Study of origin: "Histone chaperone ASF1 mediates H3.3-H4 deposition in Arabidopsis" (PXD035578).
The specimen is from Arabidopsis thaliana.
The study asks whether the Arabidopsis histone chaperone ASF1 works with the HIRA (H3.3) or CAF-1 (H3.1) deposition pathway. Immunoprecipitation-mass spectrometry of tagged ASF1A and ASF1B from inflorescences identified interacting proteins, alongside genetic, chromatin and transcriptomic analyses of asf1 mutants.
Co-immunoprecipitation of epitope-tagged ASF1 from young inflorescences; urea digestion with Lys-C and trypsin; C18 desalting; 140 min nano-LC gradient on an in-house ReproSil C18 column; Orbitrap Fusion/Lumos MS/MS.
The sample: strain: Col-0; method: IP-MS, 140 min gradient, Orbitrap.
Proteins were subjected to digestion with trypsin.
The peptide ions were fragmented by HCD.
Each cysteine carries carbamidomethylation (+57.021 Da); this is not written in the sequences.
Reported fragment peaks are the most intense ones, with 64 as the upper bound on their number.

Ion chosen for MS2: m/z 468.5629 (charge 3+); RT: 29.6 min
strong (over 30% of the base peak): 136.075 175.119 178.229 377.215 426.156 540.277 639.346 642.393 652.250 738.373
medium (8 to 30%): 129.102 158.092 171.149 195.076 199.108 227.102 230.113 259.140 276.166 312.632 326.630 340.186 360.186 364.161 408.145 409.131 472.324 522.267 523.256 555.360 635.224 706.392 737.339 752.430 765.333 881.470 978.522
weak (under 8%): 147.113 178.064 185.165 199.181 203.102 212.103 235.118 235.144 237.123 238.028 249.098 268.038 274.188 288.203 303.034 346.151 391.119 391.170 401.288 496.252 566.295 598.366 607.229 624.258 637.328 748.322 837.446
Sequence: CQHPELVYTTR (confident, 99%)
Explained intensity: 59%
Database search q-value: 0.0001
Identified fragments: 175.119 (y1), 276.166 (y2), 377.215 (y3), 540.277 (y4), 639.346 (y5), 752.430 (y6), 881.470 (y7), 978.522 (y8), 426.156 (b3), 652.250 (b5), 326.630 (b5^2), 765.333 (b6), 158.092 (y1-NH3), 259.140 (y2-NH3), 360.186 (y3-NH3), 522.267 (y4-H2O), 523.256 (y4-NH3), 408.145 (b3-H2O), 409.131 (b3-NH3), 635.224 (b5-NH3), 624.258 (a5), 737.339 (a6), 199.108 (int. PE-CO), 203.102 (int. TT), 227.102 (int. PE), 235.118 (int. HP), 340.186 (int. PEL), 346.151 (int. HPE-H2O), 364.161 (int. HPE), 136.075 (immonium Y)